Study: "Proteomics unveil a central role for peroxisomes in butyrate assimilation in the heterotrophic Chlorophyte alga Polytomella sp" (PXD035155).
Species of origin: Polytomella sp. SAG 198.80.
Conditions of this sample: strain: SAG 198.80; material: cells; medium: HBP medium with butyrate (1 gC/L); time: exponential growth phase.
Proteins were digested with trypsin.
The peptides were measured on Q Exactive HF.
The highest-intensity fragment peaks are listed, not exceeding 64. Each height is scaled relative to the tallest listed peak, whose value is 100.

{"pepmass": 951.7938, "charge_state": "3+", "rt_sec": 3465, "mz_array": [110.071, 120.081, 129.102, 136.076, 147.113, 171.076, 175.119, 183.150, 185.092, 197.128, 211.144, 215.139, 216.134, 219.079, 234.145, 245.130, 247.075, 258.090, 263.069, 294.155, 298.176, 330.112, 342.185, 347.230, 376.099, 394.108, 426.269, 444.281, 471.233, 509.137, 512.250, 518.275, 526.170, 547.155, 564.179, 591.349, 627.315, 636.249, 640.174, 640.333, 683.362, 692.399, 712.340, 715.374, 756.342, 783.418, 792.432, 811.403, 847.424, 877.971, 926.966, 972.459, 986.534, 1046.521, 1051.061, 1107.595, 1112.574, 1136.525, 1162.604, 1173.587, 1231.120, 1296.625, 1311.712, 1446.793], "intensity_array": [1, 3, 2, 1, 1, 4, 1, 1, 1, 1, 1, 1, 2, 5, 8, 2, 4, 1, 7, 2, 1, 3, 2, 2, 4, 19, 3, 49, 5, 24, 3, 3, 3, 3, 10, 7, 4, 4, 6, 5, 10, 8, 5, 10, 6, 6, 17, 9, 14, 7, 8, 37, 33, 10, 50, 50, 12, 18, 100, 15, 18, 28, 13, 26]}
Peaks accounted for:
| m/z | ion |
|---|---|
| 110.071 | immonium H |
| 120.081 | immonium F |
| 129.102 | y1-H2O |
| 147.113 | y1 |
| 183.150 | PL-CO internal |
| 211.144 | PL internal |
| 216.134 | y2-H2O |
| 219.079 | MD-CO internal |
| 234.145 | y2 |
| 245.130 | ML internal |
| 247.075 | MD internal |
| 263.069 | b2 |
| 294.155 | HGV internal |
| 298.176 | PLS internal |
| 330.112 | b3-CH4SO |
| 342.185 | PMI internal |
| 347.230 | y3 |
| 376.099 | b3-H2O |
| 394.108 | b3 |
| 426.269 | y4-H2O |
| 444.281 | y4 |
| 509.137 | b4 |
| 591.349 | y5 |
| 640.174 | b5 |
| 692.399 | y6 |
| 783.418 | y14-H2O²⁺ |
| 792.432 | y14²⁺ |
| 986.534 | y18²⁺ |
| 1051.061 | y19²⁺ |
| 1107.595 | y20²⁺ |
| 1162.604 | y10 |
| 1446.793 | y13 |
Ranked matches:
1. DM[+15.9949]MDMLEFAGLHGVKPMIETFPLSK: weak, 60%
2. DMM[+15.9949]DMLEFAGLHGVKPMIETFPLSK: weak, 40%
Precursor neutral mass: 2852.360 Da